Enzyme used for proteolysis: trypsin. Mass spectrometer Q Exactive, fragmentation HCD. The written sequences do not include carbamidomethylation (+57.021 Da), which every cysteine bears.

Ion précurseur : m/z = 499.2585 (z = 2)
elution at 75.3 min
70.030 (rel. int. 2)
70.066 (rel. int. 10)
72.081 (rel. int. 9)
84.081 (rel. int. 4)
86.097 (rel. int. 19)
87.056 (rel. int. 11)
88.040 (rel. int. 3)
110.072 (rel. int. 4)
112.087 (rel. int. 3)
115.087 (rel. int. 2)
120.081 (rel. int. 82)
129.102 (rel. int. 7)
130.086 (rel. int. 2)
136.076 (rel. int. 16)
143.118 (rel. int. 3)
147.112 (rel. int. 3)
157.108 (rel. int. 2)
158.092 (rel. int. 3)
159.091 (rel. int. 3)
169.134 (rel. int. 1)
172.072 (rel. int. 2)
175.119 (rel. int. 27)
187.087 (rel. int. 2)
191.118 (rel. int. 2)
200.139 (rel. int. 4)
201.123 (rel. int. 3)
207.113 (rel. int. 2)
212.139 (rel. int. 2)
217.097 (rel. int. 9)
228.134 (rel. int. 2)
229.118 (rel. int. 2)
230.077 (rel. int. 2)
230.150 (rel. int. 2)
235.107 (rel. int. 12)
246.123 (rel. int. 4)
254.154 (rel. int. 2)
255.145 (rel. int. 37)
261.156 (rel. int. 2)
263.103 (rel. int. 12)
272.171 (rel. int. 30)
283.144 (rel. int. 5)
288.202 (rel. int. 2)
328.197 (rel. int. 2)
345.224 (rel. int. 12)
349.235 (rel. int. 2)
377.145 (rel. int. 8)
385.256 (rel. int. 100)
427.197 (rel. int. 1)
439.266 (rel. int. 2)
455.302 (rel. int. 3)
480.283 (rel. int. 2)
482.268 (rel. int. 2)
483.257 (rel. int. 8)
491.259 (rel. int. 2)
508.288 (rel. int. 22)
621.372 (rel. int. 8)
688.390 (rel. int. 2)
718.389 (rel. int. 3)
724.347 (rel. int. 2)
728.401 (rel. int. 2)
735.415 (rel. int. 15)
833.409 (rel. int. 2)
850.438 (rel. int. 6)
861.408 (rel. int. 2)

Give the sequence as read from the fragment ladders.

The uncharged mass of the precursor at m/z 499.2585 (2+) is 996.502 Da.

The y series goes from the C-terminus, and its starting value is water plus a proton (19.018):
y1 175.119: +156.101 = R
y2 288.202: +113.083 = L/I
y3 345.224: +57.022 = G
y4 508.288: +163.064 = Y
y5 621.372: +113.084 = L/I
y6 735.415: +114.043 = N
y7 850.438: +115.023 = D
From the last y ion up to MH+: 147.07 = F

b ions in order from the N-terminus, measured from a proton (1.007):
b2 263.103: +262.096 = a gap (could be D + F, or M + M, in either order)
b3 377.145: +114.042 = N

matched_peptide = FDNLYGIR; calculated_mass = 996.503 Da. The steps do not tell L from I, so the letters chosen there are not shown by the ladders.

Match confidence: 99%
Fragment annotation: 86.097 is imm(L/I), 87.056 is imm(N), 88.040 is imm(D), 112.087 is imm(R-17), 120.081 is imm(F), 136.076 is imm(Y), 157.108 is y1-18, 158.092 is y1-17, 175.119 is y1, 200.139 is internal-NL-28, 228.134 is internal-NL, 230.077 is internal-DN, 235.107 is a2, 263.103 is b2, 288.202 is y2, 328.197 is y3-17, 345.224 is y3, 377.145 is b3, 491.259 is y4-17, 508.288 is y4, 621.372 is y5, 718.389 is y6-17, 735.415 is y6, 833.409 is y7-17, 850.438 is y7